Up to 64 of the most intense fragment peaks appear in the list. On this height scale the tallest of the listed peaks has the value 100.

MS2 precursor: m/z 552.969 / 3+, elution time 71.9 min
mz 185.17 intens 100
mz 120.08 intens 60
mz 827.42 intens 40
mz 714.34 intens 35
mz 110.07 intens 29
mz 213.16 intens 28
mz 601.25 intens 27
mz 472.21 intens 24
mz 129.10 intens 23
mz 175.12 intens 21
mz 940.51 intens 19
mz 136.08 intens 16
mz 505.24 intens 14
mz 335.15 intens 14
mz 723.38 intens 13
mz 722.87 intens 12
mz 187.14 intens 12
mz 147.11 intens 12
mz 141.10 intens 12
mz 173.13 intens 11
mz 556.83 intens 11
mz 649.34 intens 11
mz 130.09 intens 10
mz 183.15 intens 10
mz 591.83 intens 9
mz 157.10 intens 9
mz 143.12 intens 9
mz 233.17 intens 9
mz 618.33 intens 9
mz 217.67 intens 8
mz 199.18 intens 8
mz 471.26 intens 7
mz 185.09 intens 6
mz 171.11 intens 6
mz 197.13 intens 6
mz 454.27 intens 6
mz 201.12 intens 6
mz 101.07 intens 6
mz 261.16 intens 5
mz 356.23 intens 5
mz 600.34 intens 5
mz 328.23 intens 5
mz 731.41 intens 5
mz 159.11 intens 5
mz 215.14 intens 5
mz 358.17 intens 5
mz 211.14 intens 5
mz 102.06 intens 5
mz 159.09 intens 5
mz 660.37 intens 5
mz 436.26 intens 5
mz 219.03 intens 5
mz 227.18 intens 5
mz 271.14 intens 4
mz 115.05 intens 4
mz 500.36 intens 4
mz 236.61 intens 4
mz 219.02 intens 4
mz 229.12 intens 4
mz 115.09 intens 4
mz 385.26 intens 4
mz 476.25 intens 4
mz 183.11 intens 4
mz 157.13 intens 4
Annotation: y(1) +R (175.12), y(2) +C(cam) (335.15), y(3) +H (472.21), y(3) 2+ (236.61), y(4) +E (601.25), y(5) +L (714.34), y(6) +L (827.42), y(7) +I (940.51), y(8) 2+ +K(gg) (591.83), y(9) 2+ +D (649.34), y(10) 2+ +F (722.87), b(2) +VL (213.16), a(2) (185.17), int IL-CO (199.18), int IL (227.18), int LF-CO (233.17), int LF (261.16), int K(gg)I-CO (328.23), int K(gg)I (356.23), int DK(gg) (358.17), int DK(gg)I (471.26), int FDK(gg) (505.24), int LFDK(gg) (618.33), immonium E (102.06), immonium H (110.07), immonium F (120.08), y(10) 2+ isotope (723.38)
Rank 1: VLFDK(gg)ILLEHC(cam)R
Confidence: almost certain, 99%
Chemical formula: C74H121N21O20S | Calculated mass: 1655.8817 Da | Matched intensity: 67% | From protein: Dedicator of cytokinesis protein 1 (DOCK1, Q14185) | Position in protein: 1147-1158 | Species: Homo sapiens | Measured neutral mass: 1655.885 Da | Stretches of unproven order: V1-L2

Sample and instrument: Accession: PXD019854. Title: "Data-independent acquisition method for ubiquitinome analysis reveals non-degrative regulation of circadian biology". Taxonomy: Homo sapiens. The study develops a data-independent acquisition workflow for antibody-enriched diGly (ubiquitin remnant) peptides and applies it to TNF signaling and the circadian ubiquitinome in human cell lines. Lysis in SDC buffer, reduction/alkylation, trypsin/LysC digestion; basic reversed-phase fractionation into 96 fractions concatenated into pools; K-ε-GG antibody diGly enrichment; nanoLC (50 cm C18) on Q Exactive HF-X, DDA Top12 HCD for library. Recorded for this sample: strain: U2OS; material: cells; treatment: MG132 (proteasome inhibitor); dose: 10 µM; time: 4 h; medium: DMEM with 10% fetal bovine serum; extract: diGly (K-ε-GG) antibody enrichment; fraction: pool P2. The proteins had been digested by trypsin. Acquired with HCD fragmentation.